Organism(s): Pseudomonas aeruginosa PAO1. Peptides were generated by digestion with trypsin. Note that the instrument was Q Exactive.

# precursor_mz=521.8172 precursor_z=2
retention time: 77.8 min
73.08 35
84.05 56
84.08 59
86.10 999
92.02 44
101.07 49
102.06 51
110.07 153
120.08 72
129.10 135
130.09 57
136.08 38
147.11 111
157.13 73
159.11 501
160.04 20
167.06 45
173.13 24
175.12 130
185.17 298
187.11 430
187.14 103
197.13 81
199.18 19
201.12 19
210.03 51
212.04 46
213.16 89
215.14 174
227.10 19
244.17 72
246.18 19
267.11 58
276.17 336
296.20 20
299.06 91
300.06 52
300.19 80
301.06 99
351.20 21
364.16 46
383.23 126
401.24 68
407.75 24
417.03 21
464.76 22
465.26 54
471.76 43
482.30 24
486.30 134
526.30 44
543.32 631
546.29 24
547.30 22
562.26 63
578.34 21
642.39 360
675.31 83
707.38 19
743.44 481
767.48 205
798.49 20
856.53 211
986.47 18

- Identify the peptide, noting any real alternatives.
  1. SVITVGPTLR: almost certain

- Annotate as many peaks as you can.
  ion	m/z
imm. L/I	86.10
y5	543.32
a2	159.11
y7	743.44
b2	187.11
y6	642.39
internal-VI-CO	185.17
y8	856.53
internal-IT	215.14
y4	486.30
y1	175.12
b4-H2O	383.23
internal-IT-CO	187.14
internal-VI	213.16
internal-IT-H2O	197.13
b3	300.19
b4	401.24
y5-NH3	526.30
internal-TV-CO	173.13
internal-TV	201.12